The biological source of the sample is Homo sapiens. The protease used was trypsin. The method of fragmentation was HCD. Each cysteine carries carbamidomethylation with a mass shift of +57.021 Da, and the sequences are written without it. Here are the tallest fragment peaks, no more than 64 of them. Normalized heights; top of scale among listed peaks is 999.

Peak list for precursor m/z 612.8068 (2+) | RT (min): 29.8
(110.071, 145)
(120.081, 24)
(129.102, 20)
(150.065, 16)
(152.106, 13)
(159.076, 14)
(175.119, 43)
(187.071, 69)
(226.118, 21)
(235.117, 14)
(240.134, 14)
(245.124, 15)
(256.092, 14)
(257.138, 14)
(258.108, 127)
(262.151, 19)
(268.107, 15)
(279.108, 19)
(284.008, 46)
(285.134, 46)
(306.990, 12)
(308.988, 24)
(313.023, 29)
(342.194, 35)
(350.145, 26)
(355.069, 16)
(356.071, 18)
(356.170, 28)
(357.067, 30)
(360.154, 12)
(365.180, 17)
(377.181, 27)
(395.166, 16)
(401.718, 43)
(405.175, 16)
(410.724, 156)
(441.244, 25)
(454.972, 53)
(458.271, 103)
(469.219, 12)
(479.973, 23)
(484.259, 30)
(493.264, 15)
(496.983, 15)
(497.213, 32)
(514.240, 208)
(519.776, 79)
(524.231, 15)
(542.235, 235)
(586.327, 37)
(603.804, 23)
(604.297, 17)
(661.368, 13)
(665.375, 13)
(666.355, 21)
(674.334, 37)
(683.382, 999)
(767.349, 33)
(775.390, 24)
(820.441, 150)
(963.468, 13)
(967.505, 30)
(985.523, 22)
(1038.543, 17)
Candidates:
1. GQ(deam)AFHPQPVSR (confidence 99%)
Backbone bonds with an ion: 8 of 10
Source protein: Leucine-rich repeats and immunoglobulin-like domains protein 1 (LRIG1, Q96JA1)
Organism: Homo sapiens
Neutral mass: 1223.599 Da
Order not fixed by the main ion series: G1-Q2, P8-V9
Matched peaks:
(110.071, 145) imm H
(120.081, 24) imm F
(129.102, 20) n/a
(150.065, 16) n/a
(152.106, 13) n/a
(159.076, 14) a2
(175.119, 43) y1
(187.071, 69) b2
(226.118, 21) int(PQ)
(235.117, 14) int(HP)
(240.134, 14) n/a
(245.124, 15) y2-NH3
(256.092, 14) n/a
(257.138, 14) int(FH-CO)
(258.108, 127) b3
(262.151, 19) y2
(268.107, 15) n/a
(279.108, 19) n/a
(284.008, 46) n/a
(285.134, 46) int(FH)
(306.990, 12) n/a
(308.988, 24) n/a
(313.023, 29) n/a
(342.194, 35) y6(2+)
(350.145, 26) n/a
(355.069, 16) n/a
(356.071, 18) n/a
(356.170, 28) int(AFH)
(357.067, 30) n/a
(360.154, 12) n/a
(365.180, 17) n/a
(377.181, 27) a4
(395.166, 16) n/a
(401.718, 43) y7-H2O(2+)
(405.175, 16) b4
(410.724, 156) y7(2+)
(441.244, 25) y4-NH3
(454.972, 53) n/a
(458.271, 103) y4
(469.219, 12) n/a
(479.973, 23) n/a
(484.259, 30) y8(2+)
(493.264, 15) n/a
(496.983, 15) n/a
(497.213, 32) n/a
(514.240, 208) a5
(519.776, 79) y9(2+)
(524.231, 15) n/a
(542.235, 235) b5
(586.327, 37) y5
(603.804, 23) precursor-H2O(2+)
(604.297, 17) precursor-NH3(2+)
(661.368, 13) n/a
(665.375, 13) y6-H2O
(666.355, 21) y6-NH3
(674.334, 37) n/a
(683.382, 999) y6
(767.349, 33) b7
(775.390, 24) n/a
(820.441, 150) y7
(963.468, 13) b9
(967.505, 30) y8
(985.523, 22) n/a
(1038.543, 17) y9